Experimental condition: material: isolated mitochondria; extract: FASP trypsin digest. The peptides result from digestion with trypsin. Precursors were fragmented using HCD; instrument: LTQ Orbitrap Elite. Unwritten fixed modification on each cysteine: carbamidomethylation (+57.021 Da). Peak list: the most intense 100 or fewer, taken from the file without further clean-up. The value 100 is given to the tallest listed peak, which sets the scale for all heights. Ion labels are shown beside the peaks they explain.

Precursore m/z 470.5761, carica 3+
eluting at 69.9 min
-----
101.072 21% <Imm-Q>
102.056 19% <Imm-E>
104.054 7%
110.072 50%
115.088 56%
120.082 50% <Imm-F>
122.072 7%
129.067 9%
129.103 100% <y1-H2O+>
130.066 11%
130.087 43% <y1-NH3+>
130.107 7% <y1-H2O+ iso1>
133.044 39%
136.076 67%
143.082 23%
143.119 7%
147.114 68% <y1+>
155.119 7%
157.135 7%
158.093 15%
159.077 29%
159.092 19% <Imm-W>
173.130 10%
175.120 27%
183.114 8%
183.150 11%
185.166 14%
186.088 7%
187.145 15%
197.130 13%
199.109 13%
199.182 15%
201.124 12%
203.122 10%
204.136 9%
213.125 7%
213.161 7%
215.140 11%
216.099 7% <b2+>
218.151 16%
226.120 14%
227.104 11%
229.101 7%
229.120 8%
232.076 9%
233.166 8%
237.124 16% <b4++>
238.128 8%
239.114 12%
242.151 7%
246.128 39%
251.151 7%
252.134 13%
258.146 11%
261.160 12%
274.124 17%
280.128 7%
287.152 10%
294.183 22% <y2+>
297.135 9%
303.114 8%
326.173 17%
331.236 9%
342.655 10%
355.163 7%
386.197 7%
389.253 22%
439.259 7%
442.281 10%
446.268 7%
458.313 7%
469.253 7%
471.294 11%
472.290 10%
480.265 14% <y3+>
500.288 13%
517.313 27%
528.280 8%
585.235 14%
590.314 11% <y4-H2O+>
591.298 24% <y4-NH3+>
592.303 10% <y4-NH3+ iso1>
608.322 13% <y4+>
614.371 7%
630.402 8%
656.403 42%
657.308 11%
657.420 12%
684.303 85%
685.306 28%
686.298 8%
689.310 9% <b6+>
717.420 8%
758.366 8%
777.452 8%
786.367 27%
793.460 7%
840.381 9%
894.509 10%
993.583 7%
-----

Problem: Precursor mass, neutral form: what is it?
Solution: That works out to 1408.706 Da: (m/z − 1.00728) × 3.

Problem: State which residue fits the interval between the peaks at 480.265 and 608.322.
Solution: The match is glutamine (Q): gap 128.057, residue mass 128.059.

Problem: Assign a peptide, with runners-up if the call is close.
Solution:
1. TNKEDTIQWFK | secure, 99%

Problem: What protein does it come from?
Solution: Large ribosomal subunit protein uL5 (RPL11, A0A1D8PHW1), residues 154 to 164.

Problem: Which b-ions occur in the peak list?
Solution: b2, b4 and b6.

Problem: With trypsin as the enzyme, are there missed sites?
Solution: Total missed: 1 (after K3).